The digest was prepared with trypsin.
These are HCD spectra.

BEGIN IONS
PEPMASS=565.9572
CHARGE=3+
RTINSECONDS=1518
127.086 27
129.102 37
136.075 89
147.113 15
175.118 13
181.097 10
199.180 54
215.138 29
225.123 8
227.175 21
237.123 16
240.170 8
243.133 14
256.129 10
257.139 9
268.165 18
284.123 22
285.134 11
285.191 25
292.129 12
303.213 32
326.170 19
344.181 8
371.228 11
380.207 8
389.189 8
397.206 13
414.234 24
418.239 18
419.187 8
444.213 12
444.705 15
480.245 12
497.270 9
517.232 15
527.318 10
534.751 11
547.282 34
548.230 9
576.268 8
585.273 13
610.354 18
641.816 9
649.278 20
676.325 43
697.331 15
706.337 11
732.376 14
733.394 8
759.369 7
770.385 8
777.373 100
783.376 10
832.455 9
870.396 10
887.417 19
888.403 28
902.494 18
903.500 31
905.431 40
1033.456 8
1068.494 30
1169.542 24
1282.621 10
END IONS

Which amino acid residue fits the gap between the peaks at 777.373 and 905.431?
The gap equals 128.058 and corresponds to glutamine (Q), which has a residue mass of 128.059.

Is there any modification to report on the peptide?
Yes, this peptide carries carbamylation on the N-terminus.

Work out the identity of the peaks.
147.113 y1 +K, 303.213 y2 +R, 418.239 y3 +D, 547.282 y4 +E, 676.325 y5 +E, 777.373 y6 +T, 389.189 y6++, 905.431 y7 +Q, 1068.494 y8 +Y, 534.751 y8++, 1169.542 y9 +T, 585.273 y9++, 1282.621 y10 +L, 641.816 y10++, 706.337 y11++ +E, 770.385 y12++ +K, 285.191 b2 +(carb)-IK, 414.234 b3 +E, 527.318 b4 +L, 697.331 b11++, 759.369 y6-H2O, 887.417 y7-H2O, 888.403 y7-NH3, 444.213 y7-H2O++, 444.705 y7-NH3++, 576.268 y9-H2O++, 268.165 b2-NH3, 397.206 b3-NH3, 610.354 b5-H2O, 129.102 a1, 215.138 int(LT), 225.123 int(EL-H2O), 243.133 int(EL), 292.129 int(YQ), 326.170 int(ELT-H2O), 344.181 int(ELT), 371.228 int(KEL), 136.075 immonium Y

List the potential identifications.
1) (carb)-IKELTYQTEEDRK, 99%

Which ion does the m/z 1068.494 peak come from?
m/z 1068.494 corresponds to y8, i.e. the last 8 residues (YQTEEDRK), charge 1+.

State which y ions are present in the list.
y1, y2, y3, y4, y5, y6, y7, y8, y9, y10, y11 and y12.

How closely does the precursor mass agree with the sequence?
Since the calculated m/z is 565.9565, the error works out to +1.3 ppm.